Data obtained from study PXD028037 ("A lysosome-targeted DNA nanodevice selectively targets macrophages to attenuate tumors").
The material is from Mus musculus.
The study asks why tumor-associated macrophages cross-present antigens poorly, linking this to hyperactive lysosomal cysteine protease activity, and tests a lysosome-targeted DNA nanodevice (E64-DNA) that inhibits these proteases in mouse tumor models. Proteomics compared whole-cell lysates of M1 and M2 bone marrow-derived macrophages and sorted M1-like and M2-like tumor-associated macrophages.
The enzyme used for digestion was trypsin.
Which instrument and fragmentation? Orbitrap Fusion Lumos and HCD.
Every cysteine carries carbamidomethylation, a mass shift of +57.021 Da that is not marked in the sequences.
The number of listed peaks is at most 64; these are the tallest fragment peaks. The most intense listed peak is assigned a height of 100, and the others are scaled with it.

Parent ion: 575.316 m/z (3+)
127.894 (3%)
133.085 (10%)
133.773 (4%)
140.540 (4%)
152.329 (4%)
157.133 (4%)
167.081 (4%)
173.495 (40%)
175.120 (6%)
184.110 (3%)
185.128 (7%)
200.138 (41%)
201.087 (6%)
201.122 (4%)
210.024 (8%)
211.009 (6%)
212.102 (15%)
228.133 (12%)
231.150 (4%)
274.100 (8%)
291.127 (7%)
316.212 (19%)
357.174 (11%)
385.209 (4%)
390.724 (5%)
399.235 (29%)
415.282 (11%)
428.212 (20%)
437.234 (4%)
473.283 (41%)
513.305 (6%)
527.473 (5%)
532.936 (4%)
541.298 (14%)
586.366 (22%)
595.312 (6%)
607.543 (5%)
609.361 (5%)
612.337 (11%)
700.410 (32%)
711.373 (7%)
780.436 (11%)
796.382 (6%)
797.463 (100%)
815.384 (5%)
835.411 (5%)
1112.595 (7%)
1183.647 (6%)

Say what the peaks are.
AL-CO internal 157.133, y1 175.120, PN-CO internal 184.110, AL internal 185.128, a2 200.138, EA internal 201.087, PN internal 212.102, b2 228.133, b3 357.174, EALA internal 385.209, y7-NH3++ 390.724, y7++ 399.235, b4 428.212, y4 473.283, a5 513.305, b5 541.298, y5 586.366, b6-NH3 595.312, b6 612.337, y6 700.410, y7-NH3 780.436, b8-H2O 796.382, y7 797.463, y10 1112.595, y11 1183.647

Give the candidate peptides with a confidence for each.
NIEALASDLPNLGQLR
Match probability: 99%

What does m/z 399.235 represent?
The signal at m/z 399.235 is annotated y7++: the last 7 residues (PNLGQLR), charge 2+.

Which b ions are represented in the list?
b2, b3, b4, b5 and b6.

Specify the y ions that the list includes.
y1, y4, y5, y6, y7, y10 and y11.